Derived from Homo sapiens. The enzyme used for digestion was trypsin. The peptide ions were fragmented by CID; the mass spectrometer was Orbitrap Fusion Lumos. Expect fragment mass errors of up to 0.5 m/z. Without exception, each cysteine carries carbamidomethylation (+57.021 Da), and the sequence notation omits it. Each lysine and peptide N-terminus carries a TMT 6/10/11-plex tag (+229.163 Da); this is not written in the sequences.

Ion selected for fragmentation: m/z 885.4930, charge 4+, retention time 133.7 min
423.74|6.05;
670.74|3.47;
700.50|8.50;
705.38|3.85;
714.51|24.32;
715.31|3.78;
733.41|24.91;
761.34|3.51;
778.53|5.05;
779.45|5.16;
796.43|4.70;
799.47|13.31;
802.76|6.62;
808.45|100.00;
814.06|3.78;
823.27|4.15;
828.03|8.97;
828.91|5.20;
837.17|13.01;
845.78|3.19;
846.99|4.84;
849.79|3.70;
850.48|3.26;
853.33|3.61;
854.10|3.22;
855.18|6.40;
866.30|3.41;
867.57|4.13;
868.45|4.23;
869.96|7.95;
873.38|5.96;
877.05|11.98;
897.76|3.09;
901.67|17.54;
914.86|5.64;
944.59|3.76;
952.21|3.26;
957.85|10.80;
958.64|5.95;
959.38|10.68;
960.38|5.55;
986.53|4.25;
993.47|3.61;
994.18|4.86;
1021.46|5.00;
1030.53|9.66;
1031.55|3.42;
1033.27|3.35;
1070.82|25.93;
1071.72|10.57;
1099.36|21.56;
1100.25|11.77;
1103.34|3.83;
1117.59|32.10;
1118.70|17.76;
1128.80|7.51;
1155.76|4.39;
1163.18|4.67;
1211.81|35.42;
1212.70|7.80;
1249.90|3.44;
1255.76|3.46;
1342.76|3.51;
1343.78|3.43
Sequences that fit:
1) VLEEVCASPQGPGALFVQSHLEDLKK, probability 99%
Modified residues: only the fixed ones; Formula: C150[13C]12H263N36[15N]3O46S; Precursor error: -1.3 ppm; Share of listed intensity explained: 63%; Backbone bonds with an ion: 9 of 25; Source protein: RRP12-like protein (RRP12, Q5JTH9); Species: Homo sapiens; Precursor neutral mass: 3537.943 Da
Assignments:
y10^2	828.03
y11^2	901.67
y15^2	1070.82
y16^2	1099.36
y17^2	1163.18
y18^2	1211.81
y18^3	808.45
y19^3	837.17
b5	799.47
b6	959.38
b7	1030.53
b8	1117.59
b10	1342.76
y4-NH3	944.59
b4 or b11^2	700.50
y8^2 or y15^3	714.51
y2 or y16^3	733.41
b6+i	960.38
b7+i	1031.55
b8+i	1118.70
b10+i	1343.78